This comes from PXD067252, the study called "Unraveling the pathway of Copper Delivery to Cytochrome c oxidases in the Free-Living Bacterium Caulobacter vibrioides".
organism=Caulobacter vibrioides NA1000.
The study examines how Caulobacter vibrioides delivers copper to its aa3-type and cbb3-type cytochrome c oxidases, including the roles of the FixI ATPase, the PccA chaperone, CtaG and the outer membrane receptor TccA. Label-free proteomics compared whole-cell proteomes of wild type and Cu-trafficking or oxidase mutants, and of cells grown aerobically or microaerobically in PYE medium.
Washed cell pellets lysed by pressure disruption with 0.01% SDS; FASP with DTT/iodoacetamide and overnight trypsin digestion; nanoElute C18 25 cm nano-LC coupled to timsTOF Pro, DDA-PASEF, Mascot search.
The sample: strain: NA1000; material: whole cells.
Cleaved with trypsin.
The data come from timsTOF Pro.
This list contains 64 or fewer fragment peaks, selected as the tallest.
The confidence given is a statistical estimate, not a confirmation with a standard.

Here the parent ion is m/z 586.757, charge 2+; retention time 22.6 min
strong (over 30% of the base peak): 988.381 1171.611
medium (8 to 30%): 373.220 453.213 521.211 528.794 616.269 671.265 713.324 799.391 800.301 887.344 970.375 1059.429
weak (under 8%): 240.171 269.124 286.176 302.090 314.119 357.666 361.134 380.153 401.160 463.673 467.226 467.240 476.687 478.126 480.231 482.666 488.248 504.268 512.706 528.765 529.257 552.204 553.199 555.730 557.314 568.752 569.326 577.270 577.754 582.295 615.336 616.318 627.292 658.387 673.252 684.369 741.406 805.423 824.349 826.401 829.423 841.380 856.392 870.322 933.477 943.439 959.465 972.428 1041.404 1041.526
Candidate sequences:
1. EAMQPYYDR [90%]
Modified residues: none; Formula: C51H73N13O17S; Observed mass: 1171.499 Da
Assignments: 713.324 y5; 453.213 y3; 616.269 y4; 577.754 precursor-H2O 2+; 314.119 b3-H2O; 841.380 y6; 824.349 y6-NH3; 972.428 y7